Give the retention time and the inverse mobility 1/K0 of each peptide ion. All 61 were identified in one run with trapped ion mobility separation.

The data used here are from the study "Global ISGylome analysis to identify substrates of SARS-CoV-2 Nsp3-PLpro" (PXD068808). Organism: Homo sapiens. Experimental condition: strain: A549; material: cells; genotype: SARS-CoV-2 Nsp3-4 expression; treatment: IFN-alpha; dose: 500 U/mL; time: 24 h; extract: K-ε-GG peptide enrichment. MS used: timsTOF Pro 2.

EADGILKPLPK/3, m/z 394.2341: 28.4 min, 1/K0 0.772
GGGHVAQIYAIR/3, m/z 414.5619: 26.8 min, 1/K0 0.744
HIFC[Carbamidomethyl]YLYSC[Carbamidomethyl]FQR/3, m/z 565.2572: 39.8 min, 1/K0 0.815
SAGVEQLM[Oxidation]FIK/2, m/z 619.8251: 37.4 min, 1/K0 0.900
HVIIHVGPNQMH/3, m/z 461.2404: 24.4 min, 1/K0 0.768
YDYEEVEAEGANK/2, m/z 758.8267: 26.8 min, 1/K0 0.949
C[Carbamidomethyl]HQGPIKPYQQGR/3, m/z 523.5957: 16.8 min, 1/K0 0.746
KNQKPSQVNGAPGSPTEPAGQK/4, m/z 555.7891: 17.2 min, 1/K0 0.843
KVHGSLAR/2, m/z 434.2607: 12.6 min, 1/K0 0.758
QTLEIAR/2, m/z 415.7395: 24.9 min, 1/K0 0.774
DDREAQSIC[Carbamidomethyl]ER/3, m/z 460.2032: 18.3 min, 1/K0 0.708
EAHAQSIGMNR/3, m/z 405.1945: 18.1 min, 1/K0 0.718
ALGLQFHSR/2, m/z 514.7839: 27.7 min, 1/K0 0.838
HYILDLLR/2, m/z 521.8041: 39.8 min, 1/K0 0.861
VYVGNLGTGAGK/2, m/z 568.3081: 26.3 min, 1/K0 0.856
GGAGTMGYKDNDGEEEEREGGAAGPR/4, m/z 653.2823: 20.3 min, 1/K0 0.844
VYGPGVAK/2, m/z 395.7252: 20.1 min, 1/K0 0.720
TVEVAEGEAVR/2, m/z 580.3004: 23.5 min, 1/K0 0.860
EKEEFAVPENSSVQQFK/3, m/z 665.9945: 31.1 min, 1/K0 0.818
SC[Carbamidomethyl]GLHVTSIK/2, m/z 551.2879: 23.3 min, 1/K0 0.846
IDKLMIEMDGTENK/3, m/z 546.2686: 31.8 min, 1/K0 0.791
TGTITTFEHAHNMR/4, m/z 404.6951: 24.0 min, 1/K0 0.724
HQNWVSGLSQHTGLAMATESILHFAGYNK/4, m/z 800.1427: 46.7 min, 1/K0 1.010
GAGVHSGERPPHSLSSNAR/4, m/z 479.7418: 16.7 min, 1/K0 0.793
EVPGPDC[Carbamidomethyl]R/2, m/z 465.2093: 18.4 min, 1/K0 0.769
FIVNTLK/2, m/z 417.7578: 31.3 min, 1/K0 0.757
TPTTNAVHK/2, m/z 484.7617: 14.0 min, 1/K0 0.773
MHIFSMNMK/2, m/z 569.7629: 33.2 min, 1/K0 0.886
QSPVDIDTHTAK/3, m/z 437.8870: 21.9 min, 1/K0 0.737
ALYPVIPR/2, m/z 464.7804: 34.6 min, 1/K0 0.801
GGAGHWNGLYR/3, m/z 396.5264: 25.5 min, 1/K0 0.714
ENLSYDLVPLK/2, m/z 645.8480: 39.2 min, 1/K0 0.913
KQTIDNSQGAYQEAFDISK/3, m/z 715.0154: 31.5 min, 1/K0 0.844
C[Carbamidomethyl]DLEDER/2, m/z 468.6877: 18.6 min, 1/K0 0.780
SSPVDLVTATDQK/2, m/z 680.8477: 31.5 min, 1/K0 0.945
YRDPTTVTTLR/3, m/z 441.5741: 25.0 min, 1/K0 0.748
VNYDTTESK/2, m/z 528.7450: 17.1 min, 1/K0 0.814
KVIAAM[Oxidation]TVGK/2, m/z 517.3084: 22.2 min, 1/K0 0.820
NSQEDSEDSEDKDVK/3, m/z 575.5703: 14.1 min, 1/K0 0.809
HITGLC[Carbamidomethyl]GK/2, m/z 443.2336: 18.3 min, 1/K0 0.772
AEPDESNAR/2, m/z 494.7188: 13.7 min, 1/K0 0.773
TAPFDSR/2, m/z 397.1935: 21.0 min, 1/K0 0.737
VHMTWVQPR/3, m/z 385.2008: 28.0 min, 1/K0 0.706
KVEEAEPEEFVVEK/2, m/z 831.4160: 29.2 min, 1/K0 1.026
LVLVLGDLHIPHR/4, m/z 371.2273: 40.7 min, 1/K0 0.710
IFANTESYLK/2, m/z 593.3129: 32.3 min, 1/K0 0.903
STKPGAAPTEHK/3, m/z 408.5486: 12.1 min, 1/K0 0.724
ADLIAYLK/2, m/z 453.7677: 38.9 min, 1/K0 0.795
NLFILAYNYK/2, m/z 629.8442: 44.0 min, 1/K0 0.907
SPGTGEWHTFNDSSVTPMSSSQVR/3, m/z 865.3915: 33.1 min, 1/K0 0.917
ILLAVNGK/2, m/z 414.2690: 29.4 min, 1/K0 0.748
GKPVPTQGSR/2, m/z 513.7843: 13.4 min, 1/K0 0.774
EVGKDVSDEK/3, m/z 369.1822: 14.2 min, 1/K0 0.707
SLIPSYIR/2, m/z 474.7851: 36.2 min, 1/K0 0.809
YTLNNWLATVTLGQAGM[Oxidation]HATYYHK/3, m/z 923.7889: 43.9 min, 1/K0 1.099
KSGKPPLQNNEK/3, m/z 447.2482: 12.9 min, 1/K0 0.782
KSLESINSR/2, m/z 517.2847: 17.7 min, 1/K0 0.825
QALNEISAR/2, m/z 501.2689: 23.5 min, 1/K0 0.797
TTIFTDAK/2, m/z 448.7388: 26.1 min, 1/K0 0.770
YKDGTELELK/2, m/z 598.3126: 24.4 min, 1/K0 0.887
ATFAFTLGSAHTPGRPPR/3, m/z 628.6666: 32.4 min, 1/K0 0.860